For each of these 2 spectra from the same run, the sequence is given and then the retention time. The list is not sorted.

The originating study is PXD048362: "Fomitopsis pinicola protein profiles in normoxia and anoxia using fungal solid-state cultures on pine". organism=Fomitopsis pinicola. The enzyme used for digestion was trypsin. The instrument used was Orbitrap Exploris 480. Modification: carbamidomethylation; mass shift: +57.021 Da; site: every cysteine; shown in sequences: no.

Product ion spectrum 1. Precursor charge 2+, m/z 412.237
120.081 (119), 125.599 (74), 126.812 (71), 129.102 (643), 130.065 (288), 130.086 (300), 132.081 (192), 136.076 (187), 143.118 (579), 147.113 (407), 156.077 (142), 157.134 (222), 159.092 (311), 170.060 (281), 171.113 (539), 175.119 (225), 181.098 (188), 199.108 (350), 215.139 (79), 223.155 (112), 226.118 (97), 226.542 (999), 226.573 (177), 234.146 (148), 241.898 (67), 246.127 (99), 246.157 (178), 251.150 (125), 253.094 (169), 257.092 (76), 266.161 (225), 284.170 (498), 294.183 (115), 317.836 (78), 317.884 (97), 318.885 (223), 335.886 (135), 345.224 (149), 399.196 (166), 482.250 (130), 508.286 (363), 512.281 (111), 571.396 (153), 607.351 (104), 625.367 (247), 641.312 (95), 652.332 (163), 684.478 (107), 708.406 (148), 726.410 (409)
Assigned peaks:
- y1-H2O, 129.102
- y1-NH3, 130.086
- y1, 147.113
- a2, 171.113
- b2-H2O, 181.098
- b2, 199.108
- y2-H2O, 266.161
- y2, 284.170
- b3-H2O, 294.183
- y3, 399.196
- y4, 512.281
- y5-H2O, 607.351
- y5, 625.367
- y6-H2O, 708.406
- y6, 726.410
Putative peptide: PTLIDHK
Posterior probability: 0.99
tR = 27.2 min

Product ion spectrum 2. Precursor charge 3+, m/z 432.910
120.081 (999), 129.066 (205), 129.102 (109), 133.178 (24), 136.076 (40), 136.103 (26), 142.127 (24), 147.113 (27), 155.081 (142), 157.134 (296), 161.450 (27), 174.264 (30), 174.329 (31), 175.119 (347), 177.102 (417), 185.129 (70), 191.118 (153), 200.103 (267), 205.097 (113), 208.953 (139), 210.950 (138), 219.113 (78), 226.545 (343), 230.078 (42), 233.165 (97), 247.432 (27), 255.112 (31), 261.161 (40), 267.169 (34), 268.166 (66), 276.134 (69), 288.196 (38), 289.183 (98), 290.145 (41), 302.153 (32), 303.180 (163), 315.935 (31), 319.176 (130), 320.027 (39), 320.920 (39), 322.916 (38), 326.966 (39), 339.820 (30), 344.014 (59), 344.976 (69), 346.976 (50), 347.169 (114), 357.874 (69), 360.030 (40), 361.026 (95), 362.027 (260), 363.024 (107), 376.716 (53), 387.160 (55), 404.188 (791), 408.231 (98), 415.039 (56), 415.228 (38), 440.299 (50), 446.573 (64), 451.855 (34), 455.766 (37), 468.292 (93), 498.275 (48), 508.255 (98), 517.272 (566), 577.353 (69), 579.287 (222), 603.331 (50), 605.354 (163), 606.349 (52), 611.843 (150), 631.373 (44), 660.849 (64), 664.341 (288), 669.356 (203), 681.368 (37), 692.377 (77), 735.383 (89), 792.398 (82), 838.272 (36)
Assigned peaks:
- imm. F, 120.081
- y1, 175.119
- y2, 290.145
- b5 2+, 303.180
- a4, 440.299
- b4, 468.292
- y4, 508.255
- a5, 577.353
- y5, 579.287
- b5, 605.354
- y6, 692.377
Putative peptide: TRPIHIAFADR
Posterior probability: 0.98
tR = 26.5 min